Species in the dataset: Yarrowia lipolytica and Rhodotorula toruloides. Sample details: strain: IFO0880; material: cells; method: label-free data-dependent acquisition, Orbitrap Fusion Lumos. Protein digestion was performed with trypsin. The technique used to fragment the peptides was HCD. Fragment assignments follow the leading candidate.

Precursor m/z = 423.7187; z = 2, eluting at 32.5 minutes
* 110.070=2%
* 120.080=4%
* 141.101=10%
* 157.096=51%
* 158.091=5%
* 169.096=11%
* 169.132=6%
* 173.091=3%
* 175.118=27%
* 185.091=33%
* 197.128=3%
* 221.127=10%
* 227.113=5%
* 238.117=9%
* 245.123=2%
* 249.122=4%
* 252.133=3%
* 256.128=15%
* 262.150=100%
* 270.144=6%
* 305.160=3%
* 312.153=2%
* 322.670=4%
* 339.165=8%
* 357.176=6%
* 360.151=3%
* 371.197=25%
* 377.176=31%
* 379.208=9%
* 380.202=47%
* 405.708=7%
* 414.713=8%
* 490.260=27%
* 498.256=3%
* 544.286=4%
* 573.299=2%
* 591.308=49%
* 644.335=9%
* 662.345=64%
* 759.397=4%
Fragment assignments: 141.101 [internal PA-CO]; 157.096 [a2]; 158.091 [y1-NH3]; 169.096 [internal PA]; 173.091 [internal AT]; 175.118 [y1]; 185.091 [b2]; 238.117 [b3-H2O]; 245.123 [y2-NH3]; 252.133 [internal PAT-H2O]; 256.128 [b3]; 262.150 [y2]; 270.144 [internal PAT]; 322.670 [y6-H2O^2]; 339.165 [b4-H2O]; 357.176 [b4]; 360.151 [y3-NH3]; 371.197 [y7-H2O^2]; 377.176 [y3]; 380.202 [y7^2]; 414.713 [p-H2O^2]; 490.260 [y4]; 498.256 [internal PATLD]; 573.299 [y5-H2O]; 591.308 [y5]; 644.335 [y6-H2O]; 662.345 [y6]; 759.397 [y7]
Ranked matches:
#1 SPATLDSR (about even)
#2 SPATDLSR (less likely)